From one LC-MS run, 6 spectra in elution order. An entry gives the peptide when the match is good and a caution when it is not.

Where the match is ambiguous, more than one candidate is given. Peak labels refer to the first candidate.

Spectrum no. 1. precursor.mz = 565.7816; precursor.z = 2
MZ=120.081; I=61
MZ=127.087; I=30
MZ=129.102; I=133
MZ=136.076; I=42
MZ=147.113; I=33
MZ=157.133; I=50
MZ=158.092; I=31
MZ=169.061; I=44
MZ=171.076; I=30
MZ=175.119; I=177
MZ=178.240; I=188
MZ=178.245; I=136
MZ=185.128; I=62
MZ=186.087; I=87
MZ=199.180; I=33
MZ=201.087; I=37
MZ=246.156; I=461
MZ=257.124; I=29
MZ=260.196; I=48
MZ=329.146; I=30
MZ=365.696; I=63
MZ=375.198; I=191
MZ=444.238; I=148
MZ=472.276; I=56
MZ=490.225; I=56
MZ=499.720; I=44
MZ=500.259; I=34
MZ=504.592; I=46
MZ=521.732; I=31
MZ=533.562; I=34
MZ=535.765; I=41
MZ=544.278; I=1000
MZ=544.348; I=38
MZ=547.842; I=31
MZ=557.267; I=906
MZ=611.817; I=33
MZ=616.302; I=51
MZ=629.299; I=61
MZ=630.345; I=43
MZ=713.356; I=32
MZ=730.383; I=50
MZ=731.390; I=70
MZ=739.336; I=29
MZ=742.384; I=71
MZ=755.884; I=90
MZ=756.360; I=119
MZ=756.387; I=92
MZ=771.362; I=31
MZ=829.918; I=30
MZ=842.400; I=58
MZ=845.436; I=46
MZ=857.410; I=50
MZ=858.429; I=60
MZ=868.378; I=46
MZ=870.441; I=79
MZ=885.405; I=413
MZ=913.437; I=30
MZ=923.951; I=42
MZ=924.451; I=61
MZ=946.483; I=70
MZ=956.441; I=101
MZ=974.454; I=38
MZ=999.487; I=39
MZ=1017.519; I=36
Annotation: 158.092 = y1-17, 175.119 = y1, 201.087 = int EA, 246.156 = y2, 375.198 = y3, 444.238 = y7^2, 490.225 = y4, 557.267 = parent-17^2, 629.299 = y5-17, 739.336 = b6-17, 742.384 = y6-17, 756.360 = b6, 857.410 = a7, 868.378 = b7-17, 870.441 = y7-17, 885.405 = b7, 956.441 = b8, 999.487 = y8-17
Top candidate: (carb)-AEQLRDEAR
P(correct): 85%
Also possible: other - 15%
Calculated monoisotopic mass: 1129.5476 Da
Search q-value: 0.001
Source protein: Laminin subunit beta-2 (LAMB2, P55268)

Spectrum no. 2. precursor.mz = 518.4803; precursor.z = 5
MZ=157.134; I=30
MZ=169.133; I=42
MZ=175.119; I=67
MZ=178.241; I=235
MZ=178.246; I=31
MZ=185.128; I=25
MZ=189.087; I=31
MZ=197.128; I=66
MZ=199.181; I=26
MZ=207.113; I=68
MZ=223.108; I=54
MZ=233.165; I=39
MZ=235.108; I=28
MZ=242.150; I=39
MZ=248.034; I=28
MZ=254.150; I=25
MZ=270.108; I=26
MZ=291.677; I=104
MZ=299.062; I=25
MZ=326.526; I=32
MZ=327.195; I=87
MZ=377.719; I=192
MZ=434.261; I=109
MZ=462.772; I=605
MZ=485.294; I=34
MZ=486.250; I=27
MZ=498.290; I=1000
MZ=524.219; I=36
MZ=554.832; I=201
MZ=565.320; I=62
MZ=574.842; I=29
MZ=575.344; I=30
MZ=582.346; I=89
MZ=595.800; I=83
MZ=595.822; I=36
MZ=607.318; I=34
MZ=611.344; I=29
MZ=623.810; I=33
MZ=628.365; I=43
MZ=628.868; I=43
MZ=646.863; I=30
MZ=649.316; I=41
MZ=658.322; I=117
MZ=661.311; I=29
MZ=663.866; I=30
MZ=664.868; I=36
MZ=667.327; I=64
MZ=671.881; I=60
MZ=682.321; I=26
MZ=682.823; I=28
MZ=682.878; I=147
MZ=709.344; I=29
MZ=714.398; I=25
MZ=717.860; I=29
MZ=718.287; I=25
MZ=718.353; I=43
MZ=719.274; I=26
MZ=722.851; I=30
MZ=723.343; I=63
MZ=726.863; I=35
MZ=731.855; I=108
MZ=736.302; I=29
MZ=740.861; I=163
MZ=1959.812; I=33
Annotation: 157.134 = int IA-28, 169.133 = int PV-28, 175.119 = y1, 185.128 = int IA, 197.128 = int PV, 207.113 = int SF-28, 235.108 = int SF, 242.150 = int IAG, 270.108 = int GPN(deam), 291.677 = y5^2, 327.195 = y6^2, 377.719 = y7^2, 434.261 = y8^2, 462.772 = y9^2, 485.294 = y4, 498.290 = y10^2, 524.219 = b5, 554.832 = y11^2, 565.320 = y5-17, 582.346 = y5, 623.810 = b12^2, 628.365 = y12^2, 628.868 = y12^2 iso1, 658.322 = b13-18^2, 667.327 = b13^2, 671.881 = y13^2, 718.287 = b7-18, 719.274 = b7-17, 731.855 = b14-18^2, 736.302 = b7, 740.861 = b14^2
Top candidate: QHNSGPN(deam)SKPVVSFIAGLTAPPGRR
P(correct): 85%
Also possible: Q(deam)HNSGPNSKPVVSFIAGLTAPPGRR - 10%; QHN(deam)SGPNSKPVVSFIAGLTAPPGRR - 5%
Calculated monoisotopic mass: 2587.3619 Da
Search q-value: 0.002
Source protein: Succinate--CoA ligase [ADP/GDP-forming] subunit alpha, mitochondrial (SUCLG1, P53597)

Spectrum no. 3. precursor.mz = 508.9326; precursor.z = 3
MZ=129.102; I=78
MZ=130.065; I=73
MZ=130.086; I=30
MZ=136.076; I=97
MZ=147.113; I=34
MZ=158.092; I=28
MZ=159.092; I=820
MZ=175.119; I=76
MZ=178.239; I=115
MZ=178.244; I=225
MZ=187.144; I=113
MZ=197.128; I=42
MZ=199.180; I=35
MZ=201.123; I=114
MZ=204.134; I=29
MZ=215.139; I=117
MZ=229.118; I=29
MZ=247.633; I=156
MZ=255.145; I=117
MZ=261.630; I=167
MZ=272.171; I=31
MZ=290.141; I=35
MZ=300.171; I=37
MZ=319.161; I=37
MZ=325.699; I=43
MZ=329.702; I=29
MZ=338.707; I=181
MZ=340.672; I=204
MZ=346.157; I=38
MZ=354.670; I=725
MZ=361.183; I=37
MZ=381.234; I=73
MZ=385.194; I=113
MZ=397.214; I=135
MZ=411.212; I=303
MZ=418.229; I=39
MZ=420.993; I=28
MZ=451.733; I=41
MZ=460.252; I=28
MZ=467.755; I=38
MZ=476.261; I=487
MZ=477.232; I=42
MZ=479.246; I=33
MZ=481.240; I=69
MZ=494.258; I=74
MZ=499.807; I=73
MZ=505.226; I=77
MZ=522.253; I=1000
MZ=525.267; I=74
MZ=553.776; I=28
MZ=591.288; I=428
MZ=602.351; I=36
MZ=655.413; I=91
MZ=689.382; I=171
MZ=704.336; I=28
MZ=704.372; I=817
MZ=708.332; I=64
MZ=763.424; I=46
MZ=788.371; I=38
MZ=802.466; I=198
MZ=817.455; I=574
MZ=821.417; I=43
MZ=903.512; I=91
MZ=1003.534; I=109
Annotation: 158.092 = y1-17, 159.092 = Imm-W, 175.119 = y1, 201.123 = int LD-28, 229.118 = int LD, 255.145 = y2-17, 261.630 = b4^2, 272.171 = y2, 300.171 = int WL, 346.157 = b5-17^2, 354.670 = b5^2, 385.194 = b3, 411.212 = b6^2, 467.755 = b7^2, 476.261 = y4, 494.258 = a4, 505.226 = b4-17, 522.253 = b4, 525.267 = b8^2, 553.776 = b9^2, 591.288 = y5, 704.372 = y6, 708.332 = b5, 817.455 = y7, 821.417 = b6, 1003.534 = y8
Top candidate: (carb)-RGQHWLLDGFPR
P(correct): 70%
Also possible: other - 30%

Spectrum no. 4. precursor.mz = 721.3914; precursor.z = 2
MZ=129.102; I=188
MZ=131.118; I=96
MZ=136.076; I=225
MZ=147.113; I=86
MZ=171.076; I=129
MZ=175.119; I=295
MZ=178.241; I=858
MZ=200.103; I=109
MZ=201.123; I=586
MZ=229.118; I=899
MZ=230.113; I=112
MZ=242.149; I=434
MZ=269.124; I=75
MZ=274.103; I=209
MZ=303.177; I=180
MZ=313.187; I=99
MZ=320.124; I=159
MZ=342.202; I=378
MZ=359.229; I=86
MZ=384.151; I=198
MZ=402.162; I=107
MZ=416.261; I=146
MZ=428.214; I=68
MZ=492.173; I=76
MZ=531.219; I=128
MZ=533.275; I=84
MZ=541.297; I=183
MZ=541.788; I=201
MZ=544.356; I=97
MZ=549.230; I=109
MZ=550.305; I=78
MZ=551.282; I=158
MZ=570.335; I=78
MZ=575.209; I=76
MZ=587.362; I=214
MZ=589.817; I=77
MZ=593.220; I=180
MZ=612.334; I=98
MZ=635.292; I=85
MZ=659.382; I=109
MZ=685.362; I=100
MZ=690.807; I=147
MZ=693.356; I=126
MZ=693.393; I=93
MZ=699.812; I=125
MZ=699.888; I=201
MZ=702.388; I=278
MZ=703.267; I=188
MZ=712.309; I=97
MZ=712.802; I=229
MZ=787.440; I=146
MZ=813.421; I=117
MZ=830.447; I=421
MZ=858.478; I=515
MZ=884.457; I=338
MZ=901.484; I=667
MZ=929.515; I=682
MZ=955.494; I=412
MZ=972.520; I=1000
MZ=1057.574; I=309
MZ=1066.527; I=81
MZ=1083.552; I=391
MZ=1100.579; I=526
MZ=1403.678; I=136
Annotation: 175.119 = y1, 200.103 = int QA, 201.123 = a2, 229.118 = b2, 242.149 = int LQ, 303.177 = y2, 313.187 = int LQA, 342.202 = b3, 416.261 = y3, 541.297 = b5, 541.788 = y9-18^2, 570.335 = y4-17, 587.362 = y4, 612.334 = b6, 685.362 = y5-17, 702.388 = y5, 813.421 = y6-17, 830.447 = y6, 884.457 = y7-17, 901.484 = y7, 955.494 = y8-17, 972.520 = y8, 1083.552 = y9-17, 1100.579 = y9
Top candidate: DLLQAAQDK(carb)LQR
P(correct): 90%
Also possible: n/a
Calculated monoisotopic mass: 1440.7685 Da
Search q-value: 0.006
Source protein: Laminin subunit beta-2 (LAMB2, P55268)

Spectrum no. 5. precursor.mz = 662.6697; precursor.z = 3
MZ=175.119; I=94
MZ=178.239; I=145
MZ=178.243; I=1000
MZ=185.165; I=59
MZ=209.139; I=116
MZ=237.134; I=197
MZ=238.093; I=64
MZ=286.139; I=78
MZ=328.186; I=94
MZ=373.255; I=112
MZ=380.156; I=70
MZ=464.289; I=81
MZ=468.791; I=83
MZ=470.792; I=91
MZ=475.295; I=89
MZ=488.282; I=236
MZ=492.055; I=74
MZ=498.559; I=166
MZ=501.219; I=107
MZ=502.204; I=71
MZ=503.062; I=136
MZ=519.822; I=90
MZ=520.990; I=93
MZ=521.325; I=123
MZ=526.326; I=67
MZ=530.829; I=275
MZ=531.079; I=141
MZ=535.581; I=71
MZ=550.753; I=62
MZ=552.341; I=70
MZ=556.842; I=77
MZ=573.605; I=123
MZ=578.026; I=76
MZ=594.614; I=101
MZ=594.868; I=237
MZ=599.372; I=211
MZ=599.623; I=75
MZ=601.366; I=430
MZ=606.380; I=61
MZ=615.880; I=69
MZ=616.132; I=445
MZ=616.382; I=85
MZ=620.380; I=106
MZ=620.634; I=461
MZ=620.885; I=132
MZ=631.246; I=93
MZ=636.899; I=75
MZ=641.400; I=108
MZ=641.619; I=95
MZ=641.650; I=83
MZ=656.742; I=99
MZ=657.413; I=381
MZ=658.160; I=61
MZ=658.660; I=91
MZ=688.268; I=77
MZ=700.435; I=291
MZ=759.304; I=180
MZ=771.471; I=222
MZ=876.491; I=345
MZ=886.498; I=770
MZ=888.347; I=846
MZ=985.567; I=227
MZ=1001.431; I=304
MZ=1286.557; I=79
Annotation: 175.119 = y1, 238.093 = b2, 286.139 = int VDA, 328.186 = int LVD, 373.255 = y3, 380.156 = b7^2, 488.282 = y4, 501.219 = b9^2, 502.204 = b4, 550.753 = b10^2, 601.366 = y5, 631.246 = b5, 688.268 = b6, 700.435 = y6, 759.304 = b7, 771.471 = y7, 886.498 = y8, 888.347 = b8, 985.567 = y9, 1001.431 = b9, 1286.557 = b12
Top candidate: (carb)-GHYTEGAELVDAVLDVVR
P(correct): 60%
Also possible: other - 40%

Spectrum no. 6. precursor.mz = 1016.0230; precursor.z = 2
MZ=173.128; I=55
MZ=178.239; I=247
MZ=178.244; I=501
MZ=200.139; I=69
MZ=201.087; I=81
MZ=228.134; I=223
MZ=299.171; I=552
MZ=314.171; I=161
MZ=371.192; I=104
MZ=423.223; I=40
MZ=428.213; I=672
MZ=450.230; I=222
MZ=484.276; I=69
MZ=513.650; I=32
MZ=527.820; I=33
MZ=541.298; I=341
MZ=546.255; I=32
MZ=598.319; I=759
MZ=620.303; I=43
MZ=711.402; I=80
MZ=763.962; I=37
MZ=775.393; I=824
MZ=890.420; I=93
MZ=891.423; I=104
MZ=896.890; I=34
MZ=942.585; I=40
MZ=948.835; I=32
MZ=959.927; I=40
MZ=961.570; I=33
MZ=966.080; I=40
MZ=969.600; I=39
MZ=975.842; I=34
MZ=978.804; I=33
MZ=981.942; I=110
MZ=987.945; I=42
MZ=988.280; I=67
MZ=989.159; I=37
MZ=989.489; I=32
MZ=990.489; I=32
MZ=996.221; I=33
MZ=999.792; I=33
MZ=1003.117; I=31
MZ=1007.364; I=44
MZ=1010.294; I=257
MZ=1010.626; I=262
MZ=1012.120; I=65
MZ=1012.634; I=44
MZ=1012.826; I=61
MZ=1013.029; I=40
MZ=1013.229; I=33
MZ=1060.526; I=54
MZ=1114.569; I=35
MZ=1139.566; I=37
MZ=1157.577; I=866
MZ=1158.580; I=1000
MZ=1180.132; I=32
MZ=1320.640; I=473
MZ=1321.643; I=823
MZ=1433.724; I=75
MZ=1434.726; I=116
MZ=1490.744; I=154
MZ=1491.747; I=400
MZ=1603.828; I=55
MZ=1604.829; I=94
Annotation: 200.139 = a2, 201.087 = int AE, 228.134 = b2, 299.171 = b3, 314.171 = int IAE, 371.192 = int AELG, 428.213 = b4, 450.230 = y4, 541.298 = b5, 598.319 = b6, 711.402 = b7, 775.393 = y7, 890.420 = y8, 891.423 = y8 iso1, 989.489 = y9, 990.489 = y9 iso1, 1060.526 = y10, 1139.566 = y11-18, 1157.577 = y11, 1158.580 = y11 iso1, 1320.640 = y12, 1433.724 = y13, 1434.726 = y13 iso1, 1490.744 = y14, 1603.828 = y15, 1604.829 = y15 iso1
Top candidate: (carb)-AIAELGIYPAVDPLDSTSR
P(correct): 90%
Also possible: n/a
Calculated monoisotopic mass: 2030.0320 Da
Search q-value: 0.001
Source protein: ATP synthase F(1) complex subunit beta, mitochondrial (ATP5F1B, P06576)

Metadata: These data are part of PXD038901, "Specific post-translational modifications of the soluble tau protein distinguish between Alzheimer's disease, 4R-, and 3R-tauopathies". The sample originates from Homo sapiens. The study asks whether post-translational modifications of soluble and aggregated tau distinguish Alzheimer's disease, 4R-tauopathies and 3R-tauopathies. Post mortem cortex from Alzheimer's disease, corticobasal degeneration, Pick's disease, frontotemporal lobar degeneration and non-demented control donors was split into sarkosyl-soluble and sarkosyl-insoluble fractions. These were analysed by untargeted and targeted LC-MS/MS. Sarkosyl fractionation of cortex; soluble tau immunoprecipitated (HJ8.7), insoluble pellet urea-solubilised; trypsin digestion; nanoLC C18, Orbitrap Fusion Lumos, DDA HCD for PTMs and SureQuant PRM with AQUA peptides for isoforms. Sample conditions: material: post mortem brain cortex. Protease: trypsin. Fragmentation by HCD; spectra measured on Orbitrap Fusion Lumos.